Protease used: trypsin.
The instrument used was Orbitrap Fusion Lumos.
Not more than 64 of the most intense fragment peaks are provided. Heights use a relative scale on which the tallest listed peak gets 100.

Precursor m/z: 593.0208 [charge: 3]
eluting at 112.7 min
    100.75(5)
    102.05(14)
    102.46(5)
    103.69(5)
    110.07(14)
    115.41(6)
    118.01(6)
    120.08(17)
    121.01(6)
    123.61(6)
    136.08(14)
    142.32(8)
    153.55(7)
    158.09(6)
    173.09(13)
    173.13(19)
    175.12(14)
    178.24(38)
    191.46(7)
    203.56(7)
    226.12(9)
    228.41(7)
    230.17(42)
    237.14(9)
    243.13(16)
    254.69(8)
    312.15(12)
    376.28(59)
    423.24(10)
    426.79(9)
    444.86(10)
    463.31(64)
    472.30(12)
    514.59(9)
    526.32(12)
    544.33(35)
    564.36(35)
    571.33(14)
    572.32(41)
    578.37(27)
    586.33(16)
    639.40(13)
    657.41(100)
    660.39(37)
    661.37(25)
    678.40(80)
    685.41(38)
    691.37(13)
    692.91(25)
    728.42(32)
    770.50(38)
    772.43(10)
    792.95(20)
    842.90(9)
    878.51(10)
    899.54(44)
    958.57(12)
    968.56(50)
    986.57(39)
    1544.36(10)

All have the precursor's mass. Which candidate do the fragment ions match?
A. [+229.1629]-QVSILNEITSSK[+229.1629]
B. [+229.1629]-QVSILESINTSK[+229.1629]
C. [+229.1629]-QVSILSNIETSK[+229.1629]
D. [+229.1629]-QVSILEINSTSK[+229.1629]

[+229.1629]-QVSILESINTSK[+229.1629] (B). Totals of matched b and y ions: 5 for A, 10 for B, 6 for C and 8 for D.

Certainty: 99%
Matched peaks: 102.05 (imm(E)) | 230.17 (cleaved tag) | 243.13 (internal LE) | 376.28 (y1+) | 463.31 (y2+) | 526.32 (b3-H2O+) | 544.33 (b3+) | 564.36 (y3+) | 639.40 (b4-H2O+) | 657.41 (b4+) | 660.39 (y4-H2O+) | 661.37 (y4-NH3+) | 678.40 (y4+) | 770.50 (b5+) | 878.51 (y6+) | 899.54 (b6+) | 958.57 (a7+) | 968.56 (b7-H2O+) | 986.57 (b7+)